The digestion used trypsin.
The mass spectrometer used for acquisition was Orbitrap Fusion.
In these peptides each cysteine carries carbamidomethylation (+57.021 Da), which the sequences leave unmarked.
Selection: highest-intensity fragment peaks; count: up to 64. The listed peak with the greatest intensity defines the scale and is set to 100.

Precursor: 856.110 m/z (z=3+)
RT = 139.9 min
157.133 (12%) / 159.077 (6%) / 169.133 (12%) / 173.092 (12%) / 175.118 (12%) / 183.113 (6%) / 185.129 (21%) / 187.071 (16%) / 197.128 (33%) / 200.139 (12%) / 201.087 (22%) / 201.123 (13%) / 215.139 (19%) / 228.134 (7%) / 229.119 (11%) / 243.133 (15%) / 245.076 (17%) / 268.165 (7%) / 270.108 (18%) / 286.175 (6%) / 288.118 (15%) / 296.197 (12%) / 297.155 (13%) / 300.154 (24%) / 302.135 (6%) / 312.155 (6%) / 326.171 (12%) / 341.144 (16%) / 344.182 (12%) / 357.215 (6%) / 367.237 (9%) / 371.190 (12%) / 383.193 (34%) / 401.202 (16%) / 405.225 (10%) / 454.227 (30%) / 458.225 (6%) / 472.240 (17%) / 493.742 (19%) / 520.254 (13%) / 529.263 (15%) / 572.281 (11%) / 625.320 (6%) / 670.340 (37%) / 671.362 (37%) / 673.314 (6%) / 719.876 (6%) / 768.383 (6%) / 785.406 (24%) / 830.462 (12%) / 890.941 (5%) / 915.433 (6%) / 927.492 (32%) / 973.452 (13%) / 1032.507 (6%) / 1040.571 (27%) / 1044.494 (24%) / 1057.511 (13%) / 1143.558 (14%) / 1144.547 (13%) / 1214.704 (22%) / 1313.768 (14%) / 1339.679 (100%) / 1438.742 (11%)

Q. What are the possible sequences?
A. DALTALAETLEVPVVASTGHADVMR
Match probability: 99%
Other contenders: none found

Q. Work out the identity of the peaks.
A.
- int AL-CO, 157.133
- a2, 159.077
- int VP-CO, 169.133
- int TA, 173.092
- y1, 175.118
- int AL, 185.129
- b2, 187.071
- int VP, 197.128
- int AE, 201.087
- int EV-CO, 201.123
- int LT, 215.139
- int EV, 229.119
- int LE, 243.133
- int ALT-H2O, 268.165
- int ALT, 286.175
- int VPV, 296.197
- b3, 300.154
- int AET, 302.135
- int EVP, 326.171
- int ETL, 344.182
- int ALTA, 357.215
- b4-H2O, 383.193
- b4, 401.202
- y3, 405.225
- b5-H2O, 454.227
- b5, 472.240
- y4, 520.254
- y11++, 572.281
- y13++, 670.340
- y14++, 719.876
- b8, 785.406
- y9, 973.452
- y10, 1044.494
- y11, 1143.558
- y13, 1339.679
- y14, 1438.742
Likely interfering peptide: QVTDTGAIEAALDEIIAANPAQVEK, charge 3, m/z 856.44; its peaks: b2 228.134, b7 673.314, y9 927.492, y10 1040.571, b11 1057.511